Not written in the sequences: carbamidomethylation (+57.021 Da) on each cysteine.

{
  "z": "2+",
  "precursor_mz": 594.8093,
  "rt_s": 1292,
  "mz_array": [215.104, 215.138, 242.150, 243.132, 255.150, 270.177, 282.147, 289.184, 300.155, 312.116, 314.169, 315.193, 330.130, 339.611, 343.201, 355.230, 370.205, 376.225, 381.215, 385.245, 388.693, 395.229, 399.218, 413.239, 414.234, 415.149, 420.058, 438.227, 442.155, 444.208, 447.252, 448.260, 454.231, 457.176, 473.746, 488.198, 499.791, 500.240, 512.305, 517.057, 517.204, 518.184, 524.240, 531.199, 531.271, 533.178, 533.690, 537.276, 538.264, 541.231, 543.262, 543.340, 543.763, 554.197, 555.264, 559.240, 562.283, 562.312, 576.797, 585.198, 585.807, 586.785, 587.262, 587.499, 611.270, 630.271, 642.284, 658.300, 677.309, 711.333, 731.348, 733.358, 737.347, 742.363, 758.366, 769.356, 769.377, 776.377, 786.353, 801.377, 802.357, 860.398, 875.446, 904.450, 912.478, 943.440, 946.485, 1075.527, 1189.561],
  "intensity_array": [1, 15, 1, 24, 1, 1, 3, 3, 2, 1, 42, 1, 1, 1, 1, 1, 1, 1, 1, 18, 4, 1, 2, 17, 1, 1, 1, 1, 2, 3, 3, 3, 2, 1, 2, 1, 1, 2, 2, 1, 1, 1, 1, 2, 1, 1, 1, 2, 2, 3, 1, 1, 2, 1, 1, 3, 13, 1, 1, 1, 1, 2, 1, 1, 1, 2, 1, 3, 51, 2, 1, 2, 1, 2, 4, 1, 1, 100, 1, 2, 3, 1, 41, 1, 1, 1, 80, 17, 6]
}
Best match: LEAVVDDASAAK (prob. 99%)
Theoretical neutral mass: 1187.6034 Da; Error: +0.6 ppm; Share of listed intensity explained: 82%; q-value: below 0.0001; Protein: Nitrogen regulatory protein P-II (glnK, A0A0H3C7U8); Residues: 61-72; Protein's organism: Caulobacter vibrioides; Observed mass: 1187.604 Da
Peak annotations:
ion	m/z
y(3)+	289.184
y(4)+	376.225
y(5)+	447.252
y(6)+	562.283
y(7)+	677.309
y(8)+	776.377
y(8)++	388.693
y(9)+	875.446
y(9)++	438.227
y(10)+	946.485
y(10)++	473.746
y(11)+	1075.527
y(11)++	538.264
b(2)+	243.132
b(3)+	314.169
b(4)+	413.239
b(5)+	512.305
b(7)+	742.363
y(8)-H2O+	758.366
b(4)-H2O+	395.229
a(2)+	215.138
a(4)+	385.245
p-H2O++	585.807
int. VD	215.104
int. EAV-H2O	282.147
int. EAV	300.155
int. VDD	330.130

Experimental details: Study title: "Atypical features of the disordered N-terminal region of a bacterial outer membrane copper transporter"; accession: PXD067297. The sample was sourced from Caulobacter vibrioides NA1000. The proteins had been digested by trypsin. Instrument used: timsTOF Pro.